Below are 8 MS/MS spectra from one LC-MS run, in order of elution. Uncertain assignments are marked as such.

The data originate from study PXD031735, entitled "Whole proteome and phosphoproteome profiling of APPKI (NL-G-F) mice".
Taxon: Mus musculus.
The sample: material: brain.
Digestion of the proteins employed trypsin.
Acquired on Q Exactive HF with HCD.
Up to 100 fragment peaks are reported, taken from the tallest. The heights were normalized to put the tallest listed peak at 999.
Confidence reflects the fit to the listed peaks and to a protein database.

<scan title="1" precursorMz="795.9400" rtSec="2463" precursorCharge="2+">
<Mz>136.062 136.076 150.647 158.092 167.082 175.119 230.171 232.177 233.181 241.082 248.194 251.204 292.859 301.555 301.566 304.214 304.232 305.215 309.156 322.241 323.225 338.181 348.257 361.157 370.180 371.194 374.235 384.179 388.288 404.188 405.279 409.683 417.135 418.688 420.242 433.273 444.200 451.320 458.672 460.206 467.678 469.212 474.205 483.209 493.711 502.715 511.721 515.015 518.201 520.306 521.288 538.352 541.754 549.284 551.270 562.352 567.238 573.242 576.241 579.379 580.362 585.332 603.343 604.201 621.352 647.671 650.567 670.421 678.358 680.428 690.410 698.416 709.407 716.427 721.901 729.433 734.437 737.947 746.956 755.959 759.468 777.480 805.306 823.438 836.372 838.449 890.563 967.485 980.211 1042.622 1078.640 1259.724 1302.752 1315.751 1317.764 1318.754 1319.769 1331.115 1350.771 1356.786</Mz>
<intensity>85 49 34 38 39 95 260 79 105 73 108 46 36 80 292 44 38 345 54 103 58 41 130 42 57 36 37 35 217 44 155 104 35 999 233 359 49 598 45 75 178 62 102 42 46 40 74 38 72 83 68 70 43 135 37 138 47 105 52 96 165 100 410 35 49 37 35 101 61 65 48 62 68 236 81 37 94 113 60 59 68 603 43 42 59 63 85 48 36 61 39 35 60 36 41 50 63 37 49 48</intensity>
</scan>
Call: [TMTpro]-QST[Phospho]LPTQK[TMTpro] - 98%
Molecular formula: C54[13C]14H118N13[15N]4O23P | Explained intensity: 32% | Bonds covered: 7 of 7 | Species: Mus musculus | Neutral mass: 1589.865 Da
Interpreted peaks: [(777.480, "y4"), (451.320, "y1"), (603.343, "b3-H3PO4"), (433.273, "b1"), (305.215, "intact tag"), (716.427, "b4-H3PO4"), (405.279, "a1"), (562.352, "y2-NH3"), (579.379, "y2"), (890.563, "y5"), (520.306, "b2"), (759.468, "y4-H2O"), (680.428, "y3"), (746.956, "prec-H3PO4^2")]

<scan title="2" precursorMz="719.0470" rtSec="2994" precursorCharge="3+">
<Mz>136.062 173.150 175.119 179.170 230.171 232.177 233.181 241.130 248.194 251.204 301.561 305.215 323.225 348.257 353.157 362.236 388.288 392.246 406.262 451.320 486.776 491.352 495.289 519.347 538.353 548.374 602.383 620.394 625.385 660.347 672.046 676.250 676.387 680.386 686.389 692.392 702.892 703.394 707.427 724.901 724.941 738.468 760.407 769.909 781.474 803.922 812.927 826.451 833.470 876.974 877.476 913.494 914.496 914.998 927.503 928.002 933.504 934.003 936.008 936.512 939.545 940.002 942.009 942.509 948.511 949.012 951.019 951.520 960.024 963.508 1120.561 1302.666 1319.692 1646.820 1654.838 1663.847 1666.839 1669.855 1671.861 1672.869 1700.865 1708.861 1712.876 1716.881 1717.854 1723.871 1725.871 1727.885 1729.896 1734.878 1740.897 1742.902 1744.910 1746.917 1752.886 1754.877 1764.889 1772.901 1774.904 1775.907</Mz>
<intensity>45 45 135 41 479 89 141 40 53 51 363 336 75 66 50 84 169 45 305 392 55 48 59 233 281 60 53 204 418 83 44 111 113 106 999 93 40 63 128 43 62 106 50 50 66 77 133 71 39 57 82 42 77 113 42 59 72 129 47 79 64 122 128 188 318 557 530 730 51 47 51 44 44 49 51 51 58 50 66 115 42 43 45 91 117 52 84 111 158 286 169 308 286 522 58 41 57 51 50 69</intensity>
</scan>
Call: [TMTpro]-TLTSGS[Phospho]RESNISSK[TMTpro] - 95%
Molecular formula: C74[13C]14H154N21[15N]4O34P | Explained intensity: 30% | Bonds covered: 9 of 13 | Species: Mus musculus | Neutral mass: 2154.119 Da
Interpreted peaks: [(686.389, "prec-H3PO4^3"), (625.385, "y3"), (451.320, "y1"), (305.215, "intact tag"), (406.262, "b1"), (538.353, "y2"), (519.347, "b2"), (620.394, "b3"), (707.427, "b4"), (738.468, "y4"), (660.347, "b10-H3PO4^2"), (803.922, "b13-H3PO4^2"), (826.451, "y13-H3PO4^2"), (939.545, "y6"), (495.289, "b7-H3PO4^2"), (602.383, "b3-H2O"), (769.909, "y12-H3PO4^2"), (760.407, "b12-H3PO4^2"), (491.352, "a2"), (1319.692, "b10-H3PO4"), (833.470, "b6-H3PO4")]

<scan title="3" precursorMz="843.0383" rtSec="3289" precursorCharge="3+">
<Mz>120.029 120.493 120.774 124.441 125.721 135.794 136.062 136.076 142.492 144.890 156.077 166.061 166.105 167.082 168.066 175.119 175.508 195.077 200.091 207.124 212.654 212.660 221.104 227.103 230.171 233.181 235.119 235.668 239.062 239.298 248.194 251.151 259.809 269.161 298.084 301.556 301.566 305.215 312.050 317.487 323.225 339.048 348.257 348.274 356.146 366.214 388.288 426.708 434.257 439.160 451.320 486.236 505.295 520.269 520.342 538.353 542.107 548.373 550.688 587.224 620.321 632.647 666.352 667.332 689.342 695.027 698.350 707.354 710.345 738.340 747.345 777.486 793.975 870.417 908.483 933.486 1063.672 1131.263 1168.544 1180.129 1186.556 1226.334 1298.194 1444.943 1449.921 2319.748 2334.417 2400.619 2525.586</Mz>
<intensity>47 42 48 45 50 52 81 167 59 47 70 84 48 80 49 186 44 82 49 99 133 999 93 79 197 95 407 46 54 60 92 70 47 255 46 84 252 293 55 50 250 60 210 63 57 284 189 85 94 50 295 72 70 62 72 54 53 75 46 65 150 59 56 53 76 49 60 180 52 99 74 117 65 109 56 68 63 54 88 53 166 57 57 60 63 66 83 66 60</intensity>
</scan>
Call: [TMTpro]-AEDSYTSQHTS[Phospho]PESEGAPHL - 75% or [TMTpro]-AEDSYTSQHT[Phospho]SPESEGAPHL - 15%
Positional isomers that this scan does not fully resolve.
Species: Mus musculus | Neutral mass: 2526.093 Da
Interpreted peaks, taking the likeliest candidate: [(305.215, "intact tag"), (366.214, "y3"), (269.161, "y2"), (348.257, "a1"), (707.354, "b4"), (136.076, "immonium Y"), (1186.556, "b8"), (620.321, "b3"), (870.417, "b5"), (1168.544, "b8-H2O"), (689.342, "b4-H2O"), (747.345, "b11-H3PO4^2"), (251.151, "y2-H2O"), (505.295, "b2"), (710.345, "y7")]

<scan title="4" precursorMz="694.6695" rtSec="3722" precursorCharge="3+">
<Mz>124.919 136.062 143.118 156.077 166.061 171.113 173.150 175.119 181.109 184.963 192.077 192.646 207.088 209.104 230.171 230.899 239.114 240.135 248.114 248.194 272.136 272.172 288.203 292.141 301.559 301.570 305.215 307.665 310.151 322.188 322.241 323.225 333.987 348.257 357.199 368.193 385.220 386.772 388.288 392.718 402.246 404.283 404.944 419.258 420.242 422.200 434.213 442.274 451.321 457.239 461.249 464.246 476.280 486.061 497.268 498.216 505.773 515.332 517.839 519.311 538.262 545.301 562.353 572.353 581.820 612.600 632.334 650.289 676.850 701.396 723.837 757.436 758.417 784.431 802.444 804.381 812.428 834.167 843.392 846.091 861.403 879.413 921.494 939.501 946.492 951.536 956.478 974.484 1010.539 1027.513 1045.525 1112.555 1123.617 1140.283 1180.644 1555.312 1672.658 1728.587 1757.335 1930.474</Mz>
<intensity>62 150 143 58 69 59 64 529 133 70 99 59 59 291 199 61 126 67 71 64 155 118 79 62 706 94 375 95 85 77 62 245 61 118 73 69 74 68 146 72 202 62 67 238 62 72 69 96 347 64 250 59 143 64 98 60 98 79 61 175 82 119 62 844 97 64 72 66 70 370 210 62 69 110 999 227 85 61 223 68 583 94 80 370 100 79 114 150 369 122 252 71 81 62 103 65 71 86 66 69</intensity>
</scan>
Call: [TMTpro]-NGS[Phospho]SGDGIAHTEGILNR - 65% or [TMTpro]-NGSS[Phospho]GDGIAHTEGILNR - 35%
Positional isomers that this scan does not fully resolve.
Species: Mus musculus | Neutral mass: 2080.987 Da
Interpreted peaks, taking the likeliest candidate: [(802.444, "y7"), (572.353, "y5"), (861.403, "b7-H3PO4"), (175.119, "y1"), (305.215, "intact tag"), (701.396, "y6"), (939.501, "y8"), (1010.539, "y9"), (209.104, "internal-AH"), (1045.525, "b9-H3PO4"), (461.249, "y8-H2O^2"), (419.258, "b1"), (804.381, "b6-H3PO4"), (402.246, "y3"), (272.136, "y2-NH3"), (974.484, "b8-H3PO4"), (476.280, "b2"), (143.118, "internal-GI-CO"), (181.109, "internal-AH-CO"), (239.114, "internal-HT"), (545.301, "b3-H3PO4"), (784.431, "y7-H2O"), (1180.644, "y11"), (505.773, "y9^2"), (581.820, "y11-H2O^2"), (310.151, "internal-AHT"), (1123.617, "y10"), (921.494, "y8-H2O"), (515.332, "y4"), (322.188, "internal-IAH"), (385.220, "y3-NH3"), (632.334, "b4-H3PO4"), (392.718, "y7-H2O^2"), (676.850, "y13^2"), (292.141, "internal-AHT-H2O"), (171.113, "internal-GI")]

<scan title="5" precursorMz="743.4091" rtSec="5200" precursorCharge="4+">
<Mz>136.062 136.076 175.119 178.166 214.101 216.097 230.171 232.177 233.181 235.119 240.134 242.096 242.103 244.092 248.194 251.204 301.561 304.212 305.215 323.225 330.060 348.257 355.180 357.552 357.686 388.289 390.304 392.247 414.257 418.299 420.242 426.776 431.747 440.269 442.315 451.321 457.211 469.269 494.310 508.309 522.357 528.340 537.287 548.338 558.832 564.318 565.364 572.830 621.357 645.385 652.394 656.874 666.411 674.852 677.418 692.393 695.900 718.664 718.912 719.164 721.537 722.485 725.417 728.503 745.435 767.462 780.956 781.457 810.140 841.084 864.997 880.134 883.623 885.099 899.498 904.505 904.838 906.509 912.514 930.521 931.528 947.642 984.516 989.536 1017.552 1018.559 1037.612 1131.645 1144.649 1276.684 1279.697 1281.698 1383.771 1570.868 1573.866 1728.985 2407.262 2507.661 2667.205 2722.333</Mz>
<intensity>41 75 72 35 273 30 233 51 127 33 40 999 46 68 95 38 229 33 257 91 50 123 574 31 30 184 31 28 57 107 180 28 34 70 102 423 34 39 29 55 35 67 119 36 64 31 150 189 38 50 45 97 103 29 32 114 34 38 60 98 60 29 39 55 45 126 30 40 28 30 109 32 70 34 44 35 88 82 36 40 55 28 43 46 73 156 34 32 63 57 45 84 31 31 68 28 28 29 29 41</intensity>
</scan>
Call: [TMTpro]-DK[TMTpro]YEPAAVS[Phospho]EHGDK[TMTpro]K[TMTpro] - 99%
Molecular formula: C104[13C]28H213N24[15N]8O41P | Explained intensity: 28% | Bonds covered: 10 of 14 | Species: Mus musculus | Neutral mass: 2969.607 Da
Interpreted peaks: [(451.321, "y1"), (305.215, "intact tag"), (572.830, "b4^2"), (420.242, "b1"), (692.393, "b7^2"), (864.997, "y11-H3PO4^2"), (442.315, "y2^2"), (719.164, "prec-H3PO4^4 M+1"), (656.874, "b6^2"), (136.076, "immonium Y"), (883.623, "y2"), (528.340, "y4^2"), (1144.649, "b4"), (718.912, "prec-H3PO4^4"), (508.309, "b3^2"), (745.435, "y8-H3PO4^2"), (781.457, "y9-H3PO4^2 M+1"), (240.134, "internal-PAA"), (725.417, "internal-K[TMTpro]YE"), (621.357, "b5^2"), (695.900, "y7-H3PO4^2"), (1383.771, "b7"), (564.318, "b4-NH3^2"), (780.956, "y9-H3PO4^2"), (1728.985, "y11-H3PO4"), (426.776, "b2^2"), (392.247, "a1")]

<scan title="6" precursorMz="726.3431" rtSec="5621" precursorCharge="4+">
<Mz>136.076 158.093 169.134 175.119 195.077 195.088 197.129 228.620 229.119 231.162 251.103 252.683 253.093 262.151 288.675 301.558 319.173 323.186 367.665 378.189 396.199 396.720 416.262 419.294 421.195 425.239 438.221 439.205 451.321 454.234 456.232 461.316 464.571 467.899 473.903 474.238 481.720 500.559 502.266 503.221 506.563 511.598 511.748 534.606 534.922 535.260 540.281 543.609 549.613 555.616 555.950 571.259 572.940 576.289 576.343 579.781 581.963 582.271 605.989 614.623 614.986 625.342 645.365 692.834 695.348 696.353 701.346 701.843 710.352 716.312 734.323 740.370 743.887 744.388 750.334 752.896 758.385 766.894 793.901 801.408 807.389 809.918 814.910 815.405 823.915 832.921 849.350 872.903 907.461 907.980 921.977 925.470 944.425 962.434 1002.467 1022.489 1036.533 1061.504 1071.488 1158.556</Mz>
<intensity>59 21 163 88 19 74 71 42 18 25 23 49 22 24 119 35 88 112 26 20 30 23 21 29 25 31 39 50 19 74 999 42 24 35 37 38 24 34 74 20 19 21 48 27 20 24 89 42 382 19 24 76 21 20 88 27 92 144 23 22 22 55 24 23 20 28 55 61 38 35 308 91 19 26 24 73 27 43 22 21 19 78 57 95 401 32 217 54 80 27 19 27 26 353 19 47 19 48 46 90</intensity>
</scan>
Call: [TMTpro]-RDS[Phospho]FDDRGPSLNPVLDYDHGSR - 99%
Molecular formula: C114[13C]7H186N35[15N]2O44P | Explained intensity: 67% | Bonds covered: 14 of 21 | Neutral mass: 2901.343 Da
Interpreted peaks: [(456.232, "y4"), (823.915, "b12-H3PO4^2"), (962.434, "y8"), (734.323, "y6"), (849.350, "y7"), (169.134, "internal-PV-CO"), (582.271, "b12^3"), (288.675, "b2^2"), (323.186, "b3-H3PO4^2"), (1158.556, "y10"), (319.173, "y3"), (175.119, "y1"), (576.343, "b2"), (907.461, "b5-H3PO4"), (571.259, "y5"), (454.234, "b5-H3PO4^2"), (195.088, "internal-HG"), (197.129, "internal-PV"), (701.843, "prec-H3PO4^4"), (136.076, "immonium Y"), (872.903, "b12^2"), (439.205, "y4-NH3"), (1061.504, "y9"), (511.748, "b6-H3PO4^2"), (1022.489, "b6-H3PO4"), (766.894, "b11-H3PO4^2"), (228.620, "y4^2"), (461.316, "b1"), (438.221, "y4-H2O"), (710.352, "b10-H3PO4^2"), (716.312, "y6-H2O"), (425.239, "internal-PVLD"), (579.781, "y10^2"), (944.425, "y8-H2O"), (367.665, "y6^2"), (231.162, "b1^2"), (262.151, "y2"), (645.365, "b3-H3PO4"), (750.334, "b10-H2O^2"), (481.720, "y8^2"), (396.720, "b4-H3PO4^2"), (614.623, "b13^3"), (253.093, "internal-DH"), (158.093, "y1-NH3"), (503.221, "b5^2"), (506.563, "b10^3"), (921.977, "b14-H3PO4^2"), (229.119, "internal-LD")]

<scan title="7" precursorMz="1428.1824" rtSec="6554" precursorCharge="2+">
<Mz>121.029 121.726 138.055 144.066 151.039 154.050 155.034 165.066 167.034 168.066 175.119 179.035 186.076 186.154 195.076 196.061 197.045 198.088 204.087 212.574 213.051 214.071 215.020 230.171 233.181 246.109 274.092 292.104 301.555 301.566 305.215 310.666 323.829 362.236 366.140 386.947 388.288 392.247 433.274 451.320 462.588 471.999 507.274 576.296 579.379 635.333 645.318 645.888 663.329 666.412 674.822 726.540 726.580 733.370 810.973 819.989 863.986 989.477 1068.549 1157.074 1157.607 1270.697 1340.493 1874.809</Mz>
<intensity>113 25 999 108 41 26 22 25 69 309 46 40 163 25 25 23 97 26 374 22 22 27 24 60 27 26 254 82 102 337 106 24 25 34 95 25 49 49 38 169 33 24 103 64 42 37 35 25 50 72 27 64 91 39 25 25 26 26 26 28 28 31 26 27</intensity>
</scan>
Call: [TMTpro]-SDS[Phospho]SPEENGQAVLENTFSQK[TMTpro] - 50% or [TMTpro]-SDSS[Phospho]PEENGQAVLENTFSQK[TMTpro] - 35%
Positional isomers that this scan does not fully resolve.
Species: Mus musculus | Neutral mass: 2854.350 Da
Interpreted peaks, taking the likeliest candidate: [(451.320, "y1"), (305.215, "intact tag"), (507.274, "b2"), (666.412, "y3"), (576.296, "b3-H3PO4"), (663.329, "b4-H3PO4"), (392.247, "b1"), (579.379, "y2"), (1270.697, "y8"), (1157.607, "y7")]

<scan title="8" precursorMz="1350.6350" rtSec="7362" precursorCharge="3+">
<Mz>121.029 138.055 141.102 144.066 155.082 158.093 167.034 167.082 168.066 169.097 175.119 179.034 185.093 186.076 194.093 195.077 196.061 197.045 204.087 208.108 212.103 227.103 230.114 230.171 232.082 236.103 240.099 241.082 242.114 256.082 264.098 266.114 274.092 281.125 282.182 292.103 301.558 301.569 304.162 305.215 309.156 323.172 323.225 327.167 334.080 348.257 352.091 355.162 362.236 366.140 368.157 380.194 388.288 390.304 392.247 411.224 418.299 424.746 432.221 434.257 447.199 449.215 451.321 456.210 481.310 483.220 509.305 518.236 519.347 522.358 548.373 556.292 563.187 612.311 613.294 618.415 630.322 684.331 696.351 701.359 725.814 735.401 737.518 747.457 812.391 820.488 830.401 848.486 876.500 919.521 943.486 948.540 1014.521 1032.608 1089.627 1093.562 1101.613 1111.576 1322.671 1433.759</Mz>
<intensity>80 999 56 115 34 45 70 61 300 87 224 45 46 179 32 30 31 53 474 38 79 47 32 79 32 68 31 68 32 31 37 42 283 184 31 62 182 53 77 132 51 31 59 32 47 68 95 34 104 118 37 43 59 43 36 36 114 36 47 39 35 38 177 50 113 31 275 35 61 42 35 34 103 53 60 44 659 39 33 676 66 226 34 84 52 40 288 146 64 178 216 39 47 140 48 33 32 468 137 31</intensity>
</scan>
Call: [TMTpro]-GFPELALGTQDAGSEGAADDVAPSS[Phospho]PNPALEAPTQER - 85% or [TMTpro]-GFPELALGTQDAGSEGAADDVAPS[Phospho]SPNPALEAPTQER - 10%
Positional isomers that this scan does not fully resolve.
Molecular formula: C163[13C]7H267N44[15N]2O66P | Explained intensity: 52% | Bonds covered: 18 of 36 | Neutral mass: 4048.883 Da
Interpreted peaks, taking the likeliest candidate: [(701.359, "y6"), (630.322, "y5"), (1111.576, "y10"), (830.401, "y7"), (509.305, "b2"), (735.401, "b4"), (175.119, "y1"), (943.486, "y8"), (919.521, "b6"), (848.486, "b5"), (1032.608, "b7"), (1322.671, "y12"), (305.215, "intact tag"), (481.310, "a2"), (362.236, "b1"), (563.187, "internal-PSS[Phospho]PN"), (352.091, "internal-PSS[Phospho]"), (169.097, "internal-AP"), (212.103, "internal-PN"), (304.162, "y2"), (167.082, "internal-PS-H2O"), (613.294, "y5-NH3"), (141.102, "internal-AP-CO"), (612.311, "y5-H2O"), (812.391, "y7-H2O"), (309.156, "internal-PNP"), (456.210, "internal-PTQE"), (1089.627, "b8"), (1014.521, "y9"), (334.080, "internal-PSS[Phospho]-H2O"), (432.221, "y3"), (227.103, "internal-PE"), (185.093, "internal-PS"), (158.093, "y1-NH3"), (380.194, "internal-PNPA"), (820.488, "a5"), (684.331, "y6-NH3"), (411.224, "internal-PELA"), (556.292, "y10^2"), (696.351, "y13-H3PO4^2"), (1093.562, "y10-H2O"), (327.167, "internal-PTQ"), (230.114, "internal-TQ"), (1433.759, "b11"), (282.182, "internal-PAL")]